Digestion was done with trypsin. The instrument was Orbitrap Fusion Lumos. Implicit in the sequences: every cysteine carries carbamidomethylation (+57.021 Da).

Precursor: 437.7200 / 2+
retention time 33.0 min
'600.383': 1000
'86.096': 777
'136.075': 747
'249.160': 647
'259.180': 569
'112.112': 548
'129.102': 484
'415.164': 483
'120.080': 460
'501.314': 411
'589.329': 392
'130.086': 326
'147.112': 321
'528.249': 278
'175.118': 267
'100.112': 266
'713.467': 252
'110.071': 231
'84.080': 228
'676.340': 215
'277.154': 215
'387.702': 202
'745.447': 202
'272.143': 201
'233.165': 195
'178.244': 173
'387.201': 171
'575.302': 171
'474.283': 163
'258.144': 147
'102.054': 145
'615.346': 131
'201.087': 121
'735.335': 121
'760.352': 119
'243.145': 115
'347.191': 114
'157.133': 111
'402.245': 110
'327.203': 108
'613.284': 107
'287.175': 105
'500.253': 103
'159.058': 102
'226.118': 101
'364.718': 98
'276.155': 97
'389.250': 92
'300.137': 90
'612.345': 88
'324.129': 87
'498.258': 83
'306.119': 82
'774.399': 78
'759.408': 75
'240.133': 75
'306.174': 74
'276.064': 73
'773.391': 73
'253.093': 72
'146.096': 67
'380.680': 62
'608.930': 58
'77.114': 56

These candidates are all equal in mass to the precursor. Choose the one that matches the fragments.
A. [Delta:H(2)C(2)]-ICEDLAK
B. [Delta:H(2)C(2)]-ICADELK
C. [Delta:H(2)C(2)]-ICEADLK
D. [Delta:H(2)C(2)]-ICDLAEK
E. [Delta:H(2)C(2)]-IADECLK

D, i.e. [Delta:H(2)C(2)]-ICDLAEK.

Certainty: highly likely
Peak identities: 147.112 -> y1 | 276.155 -> y2 | 347.191 -> y3 | 575.302 -> y5 | 735.335 -> y6 | 300.137 -> b2 | 415.164 -> b3 | 528.249 -> b4 | 129.102 -> y1-H2O | 130.086 -> y1-NH3 | 258.144 -> y2-H2O | 112.112 -> a1 | 272.143 -> a2 | 500.253 -> a4 | 84.080 -> imm. K-NH3 | 86.096 -> imm. L/I | 102.054 -> imm. E